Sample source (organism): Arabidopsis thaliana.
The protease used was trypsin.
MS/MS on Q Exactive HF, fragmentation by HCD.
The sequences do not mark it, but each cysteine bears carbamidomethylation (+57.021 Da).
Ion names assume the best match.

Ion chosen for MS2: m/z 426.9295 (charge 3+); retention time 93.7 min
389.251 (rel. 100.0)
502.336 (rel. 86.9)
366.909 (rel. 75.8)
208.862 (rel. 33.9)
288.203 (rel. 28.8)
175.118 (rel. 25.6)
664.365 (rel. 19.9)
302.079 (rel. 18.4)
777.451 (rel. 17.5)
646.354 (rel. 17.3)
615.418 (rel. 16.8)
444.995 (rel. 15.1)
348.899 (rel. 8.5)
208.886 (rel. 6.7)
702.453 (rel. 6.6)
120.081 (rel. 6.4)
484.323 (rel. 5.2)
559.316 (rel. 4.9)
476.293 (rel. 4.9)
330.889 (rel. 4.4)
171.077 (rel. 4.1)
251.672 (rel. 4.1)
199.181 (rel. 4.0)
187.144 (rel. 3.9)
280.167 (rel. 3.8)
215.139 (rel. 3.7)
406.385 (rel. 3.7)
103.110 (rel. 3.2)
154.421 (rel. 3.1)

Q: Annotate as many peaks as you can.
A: 120.081 (imm. F), 175.118 (y1), 187.144 (int IT-CO), 215.139 (int IT), 251.672 (y4 2+), 280.167 (b5-H2O 2+), 288.203 (y2), 389.251 (y3), 476.293 (b4), 484.323 (y4-H2O), 502.336 (y4), 559.316 (b5-H2O), 615.418 (y5), 646.354 (b6-H2O), 664.365 (b6), 702.453 (y6), 777.451 (b7)

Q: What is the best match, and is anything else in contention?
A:
1. KSFITSLITLR, 0.99

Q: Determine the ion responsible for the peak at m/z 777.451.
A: That's b7 at m/z 777.451, in other words the first 7 residues (KSFITSL), charge 1+.